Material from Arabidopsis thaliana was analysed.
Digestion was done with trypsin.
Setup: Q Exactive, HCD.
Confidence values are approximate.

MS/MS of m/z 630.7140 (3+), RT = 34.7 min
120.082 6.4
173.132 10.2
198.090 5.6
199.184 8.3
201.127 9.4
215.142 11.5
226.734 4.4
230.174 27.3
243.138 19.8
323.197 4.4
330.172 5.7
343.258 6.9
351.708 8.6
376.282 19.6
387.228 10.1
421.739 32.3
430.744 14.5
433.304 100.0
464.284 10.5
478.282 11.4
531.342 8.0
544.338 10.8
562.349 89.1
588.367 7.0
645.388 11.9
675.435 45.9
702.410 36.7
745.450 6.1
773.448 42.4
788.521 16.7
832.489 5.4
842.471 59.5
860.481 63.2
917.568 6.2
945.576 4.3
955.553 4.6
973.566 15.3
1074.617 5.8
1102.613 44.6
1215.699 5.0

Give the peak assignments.
173.132 internal SL-CO, 201.127 internal SL, 215.142 internal LE-CO, 230.174 intact tag, 243.138 internal LE, 330.172 internal SLE, 343.258 b1+, 376.282 y1+, 433.304 y2+, 531.342 b3+, 544.338 y3-H2O+, 562.349 y3+, 588.367 b4+, 645.388 b5+, 675.435 y4+, 702.410 b6+, 745.450 a7+, 773.448 b7+, 788.521 y5+, 832.489 a8+, 842.471 b8-H2O+, 860.481 b8+, 917.568 y6+, 945.576 precursor++, 955.553 b9-H2O+, 973.566 b9+, 1074.617 a10+, 1102.613 b10+, 1215.699 b11+

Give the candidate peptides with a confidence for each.
[+229.1629]-ISTGGGASLELLEGK[+229.1629] (0.99)

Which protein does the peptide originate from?
Phosphoglycerate kinase 1, chloroplastic (PGK1, Q9LD57), residues 451 to 465; it is shared, with other genes numbering 4.

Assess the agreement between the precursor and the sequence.
With a calculated m/z of 630.7031, the error comes to +17.2 ppm.

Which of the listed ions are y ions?
y1, y2, y3, y4, y5 and y6.

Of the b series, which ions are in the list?
b1, b3, b4, b5, b6, b7, b8, b9, b10 and b11.